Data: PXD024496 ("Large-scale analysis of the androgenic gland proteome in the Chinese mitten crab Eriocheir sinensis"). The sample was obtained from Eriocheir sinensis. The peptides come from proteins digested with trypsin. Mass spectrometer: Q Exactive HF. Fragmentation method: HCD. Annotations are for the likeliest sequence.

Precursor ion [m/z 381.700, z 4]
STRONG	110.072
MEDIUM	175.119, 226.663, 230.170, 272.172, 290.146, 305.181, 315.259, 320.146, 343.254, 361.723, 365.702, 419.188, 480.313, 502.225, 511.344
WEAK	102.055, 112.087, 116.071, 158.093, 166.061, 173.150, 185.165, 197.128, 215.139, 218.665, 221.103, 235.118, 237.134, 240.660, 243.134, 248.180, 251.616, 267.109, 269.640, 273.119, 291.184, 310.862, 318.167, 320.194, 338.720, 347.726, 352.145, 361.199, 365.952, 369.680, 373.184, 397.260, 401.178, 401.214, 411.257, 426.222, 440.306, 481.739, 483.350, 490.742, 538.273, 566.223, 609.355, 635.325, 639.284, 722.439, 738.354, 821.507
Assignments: {"imm(E)": 102.055, "imm(H)": 110.072, "imm(R-NH3)": 112.087, "y(1)-NH3": 158.093, "y(1)": 175.119, "int EL-CO": 215.139, "intact tag": 230.170, "int VH": 237.134, "b(2)²⁺": 240.660, "int EL": 243.134, "int HE": 267.109, "y(2)-NH3": 273.119, "y(2)": 290.146, "b(3)²⁺": 305.181, "a(1)": 315.259, "y(5)-CH4SO²⁺": 320.146, "b(6)³⁺": 320.194, "b(1)": 343.254, "y(5)²⁺": 352.145, "b(4)²⁺": 361.723, "prec-CH4SO⁴⁺": 365.702, "prec-CH4SO⁴⁺ isotope": 365.952, "y(3)-H2O": 401.178, "b(5)²⁺": 411.257, "y(3)": 419.188, "b(2)": 480.313, "y(4)-CH4SO": 502.225, "y(4)": 566.223, "b(3)": 609.355, "y(5)-CH4SO": 639.284, "b(4)": 722.439, "y(6)-CH4SO": 738.354, "b(5)": 821.507}
Sequence: [TMT6plex]-IHELVHM[Oxidation]EDR (prob. 99%)
Formula: C62[13C]4H107N18[15N]O20S; Matched intensity: 74%; Protein: Cryptocyanin (A0A0A6ZD98); Observed mass: 1522.771 Da